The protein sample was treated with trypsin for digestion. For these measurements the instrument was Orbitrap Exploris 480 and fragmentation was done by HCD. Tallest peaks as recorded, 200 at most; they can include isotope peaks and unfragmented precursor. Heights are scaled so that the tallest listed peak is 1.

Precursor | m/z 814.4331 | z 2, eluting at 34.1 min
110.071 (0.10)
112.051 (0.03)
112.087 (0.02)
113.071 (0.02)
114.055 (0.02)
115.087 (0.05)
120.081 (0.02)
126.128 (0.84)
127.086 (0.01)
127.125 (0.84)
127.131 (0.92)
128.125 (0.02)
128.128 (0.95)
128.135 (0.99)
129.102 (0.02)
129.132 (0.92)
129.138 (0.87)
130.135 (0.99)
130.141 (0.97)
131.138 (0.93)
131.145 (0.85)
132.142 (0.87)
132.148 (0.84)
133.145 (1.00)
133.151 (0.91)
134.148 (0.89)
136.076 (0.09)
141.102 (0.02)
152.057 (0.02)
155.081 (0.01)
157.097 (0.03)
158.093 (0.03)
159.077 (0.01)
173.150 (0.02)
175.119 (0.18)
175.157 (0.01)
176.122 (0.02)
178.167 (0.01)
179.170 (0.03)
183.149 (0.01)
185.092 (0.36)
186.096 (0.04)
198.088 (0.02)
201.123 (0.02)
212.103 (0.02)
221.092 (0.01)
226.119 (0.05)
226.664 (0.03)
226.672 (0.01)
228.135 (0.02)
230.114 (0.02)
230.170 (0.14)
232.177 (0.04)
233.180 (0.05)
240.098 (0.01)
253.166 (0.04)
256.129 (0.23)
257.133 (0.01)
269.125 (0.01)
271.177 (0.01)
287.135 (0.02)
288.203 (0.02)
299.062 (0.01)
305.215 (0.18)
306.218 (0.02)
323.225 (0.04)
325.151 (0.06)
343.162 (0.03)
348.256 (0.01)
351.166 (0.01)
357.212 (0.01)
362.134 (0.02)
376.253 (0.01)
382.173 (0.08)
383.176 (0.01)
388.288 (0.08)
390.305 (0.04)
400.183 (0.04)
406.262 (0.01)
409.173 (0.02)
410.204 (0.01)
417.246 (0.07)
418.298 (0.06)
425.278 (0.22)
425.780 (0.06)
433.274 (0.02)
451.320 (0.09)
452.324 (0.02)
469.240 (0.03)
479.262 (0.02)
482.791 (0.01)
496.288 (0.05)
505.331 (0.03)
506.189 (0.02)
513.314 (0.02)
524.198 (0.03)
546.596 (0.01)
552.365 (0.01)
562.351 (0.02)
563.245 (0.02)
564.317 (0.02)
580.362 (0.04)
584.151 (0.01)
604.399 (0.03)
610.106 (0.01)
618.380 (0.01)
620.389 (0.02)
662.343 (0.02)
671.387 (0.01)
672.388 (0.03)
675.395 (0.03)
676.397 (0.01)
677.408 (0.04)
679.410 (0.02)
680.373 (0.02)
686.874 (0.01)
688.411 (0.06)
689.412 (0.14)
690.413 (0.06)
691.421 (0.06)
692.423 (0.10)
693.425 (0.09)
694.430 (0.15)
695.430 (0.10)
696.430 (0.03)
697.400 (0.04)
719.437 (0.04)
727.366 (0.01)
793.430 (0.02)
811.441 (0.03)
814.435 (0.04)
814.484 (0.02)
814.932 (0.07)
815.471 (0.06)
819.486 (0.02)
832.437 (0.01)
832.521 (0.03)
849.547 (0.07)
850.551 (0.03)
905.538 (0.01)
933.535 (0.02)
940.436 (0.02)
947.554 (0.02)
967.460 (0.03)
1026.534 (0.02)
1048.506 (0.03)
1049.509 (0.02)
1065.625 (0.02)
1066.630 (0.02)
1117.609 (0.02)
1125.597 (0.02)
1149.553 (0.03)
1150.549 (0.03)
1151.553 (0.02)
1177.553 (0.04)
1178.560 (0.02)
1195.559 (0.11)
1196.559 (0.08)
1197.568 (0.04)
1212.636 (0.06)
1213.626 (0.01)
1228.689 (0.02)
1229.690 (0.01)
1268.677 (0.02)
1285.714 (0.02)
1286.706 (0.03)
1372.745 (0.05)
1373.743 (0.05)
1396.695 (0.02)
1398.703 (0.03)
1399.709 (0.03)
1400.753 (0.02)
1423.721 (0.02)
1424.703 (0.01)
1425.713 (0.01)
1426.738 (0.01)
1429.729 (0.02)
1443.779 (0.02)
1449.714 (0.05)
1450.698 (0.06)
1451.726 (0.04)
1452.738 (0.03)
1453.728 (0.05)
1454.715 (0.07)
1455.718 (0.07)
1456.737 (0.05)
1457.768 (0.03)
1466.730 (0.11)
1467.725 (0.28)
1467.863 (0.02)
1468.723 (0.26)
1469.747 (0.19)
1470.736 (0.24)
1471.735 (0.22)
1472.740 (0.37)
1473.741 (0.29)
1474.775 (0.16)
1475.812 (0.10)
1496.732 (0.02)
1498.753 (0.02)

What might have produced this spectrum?
[Acetyl]-AAASGYTDLREK[TMTpro]
Confidence: high, 99%

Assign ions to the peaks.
[(112.087, "imm R-NH3"), (114.055, "b1"), (126.128, "tag reporter"), (127.125, "tag reporter"), (127.131, "tag reporter"), (128.125, "tag reporter"), (128.128, "tag reporter"), (128.135, "tag reporter"), (129.132, "tag reporter"), (129.138, "tag reporter"), (130.135, "tag reporter"), (130.141, "tag reporter"), (131.138, "tag reporter"), (131.145, "tag reporter"), (132.142, "tag reporter"), (132.148, "tag reporter"), (133.145, "tag reporter"), (133.151, "tag reporter"), (134.148, "tag reporter"), (136.076, "imm Y"), (157.097, "a2"), (185.092, "b2"), (186.096, "b2+i"), (212.103, "internal AAS-H2O"), (228.135, "a3"), (230.114, "internal AAS"), (256.129, "b3"), (257.133, "b3+i"), (287.135, "internal AASG"), (305.215, "whole tag"), (306.218, "whole tag+i"), (325.151, "b4-H2O"), (343.162, "b4"), (382.173, "b5-H2O"), (383.176, "b5-H2O+i"), (400.183, "b5"), (409.173, "internal SGYT"), (451.320, "y1"), (452.324, "y1+i"), (562.351, "y2-H2O"), (563.245, "b6"), (580.362, "y2"), (686.874, "y9(2+)"), (719.437, "y3-NH3"), (814.435, "precursor(2+)"), (814.932, "precursor(2+)+i"), (832.521, "y4-NH3"), (849.547, "y4"), (850.551, "y4+i"), (947.554, "y5-NH3"), (1048.506, "b10"), (1049.509, "b10+i"), (1065.625, "y6"), (1066.630, "y6+i"), (1149.553, "a11"), (1150.549, "a11+i"), (1151.553, "a11+2i"), (1177.553, "b11"), (1178.560, "b11+i"), (1228.689, "y7"), (1229.690, "y7+i"), (1268.677, "y8-NH3"), (1285.714, "y8"), (1372.745, "y9"), (1373.743, "y9+i"), (1443.779, "y10")]